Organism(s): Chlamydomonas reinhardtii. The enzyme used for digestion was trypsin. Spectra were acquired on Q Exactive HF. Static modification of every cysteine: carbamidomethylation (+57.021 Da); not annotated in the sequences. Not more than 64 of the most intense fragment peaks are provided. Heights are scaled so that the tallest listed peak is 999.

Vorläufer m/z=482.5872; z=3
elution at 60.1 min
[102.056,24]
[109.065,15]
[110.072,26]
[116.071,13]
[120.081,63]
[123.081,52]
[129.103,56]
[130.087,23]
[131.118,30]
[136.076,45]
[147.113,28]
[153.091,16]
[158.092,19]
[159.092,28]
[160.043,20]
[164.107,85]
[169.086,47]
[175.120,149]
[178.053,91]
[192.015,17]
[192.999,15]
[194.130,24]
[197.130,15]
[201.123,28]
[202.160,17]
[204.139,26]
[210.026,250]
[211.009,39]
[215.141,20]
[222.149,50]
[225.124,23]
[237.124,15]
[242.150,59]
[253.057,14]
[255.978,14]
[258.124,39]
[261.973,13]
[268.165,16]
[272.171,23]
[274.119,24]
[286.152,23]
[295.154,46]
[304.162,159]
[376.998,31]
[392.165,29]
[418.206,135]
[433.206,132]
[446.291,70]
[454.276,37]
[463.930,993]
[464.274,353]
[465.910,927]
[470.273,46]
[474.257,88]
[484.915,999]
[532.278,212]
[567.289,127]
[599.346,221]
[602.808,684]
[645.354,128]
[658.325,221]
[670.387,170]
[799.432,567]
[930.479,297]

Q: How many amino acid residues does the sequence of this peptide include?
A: 12 residues long.

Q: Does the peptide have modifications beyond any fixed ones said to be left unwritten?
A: No, nothing to report.

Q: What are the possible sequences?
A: LQAWASLSREER
Est. probability: 99%

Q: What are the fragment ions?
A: 602.808 y10²⁺ | 658.325 y5-H2O | 304.162 y2 | 175.120 y1 | 433.206 y3 | 567.289 y9²⁺ | 242.150 b2 | 295.154 y4²⁺ | 159.092 immonium W | 102.056 immonium E | 286.152 y2-H2O | 225.124 b2-NH3 | 158.092 y1-NH3

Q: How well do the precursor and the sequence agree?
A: Calc. m/z 482.5880, error -1.7 ppm.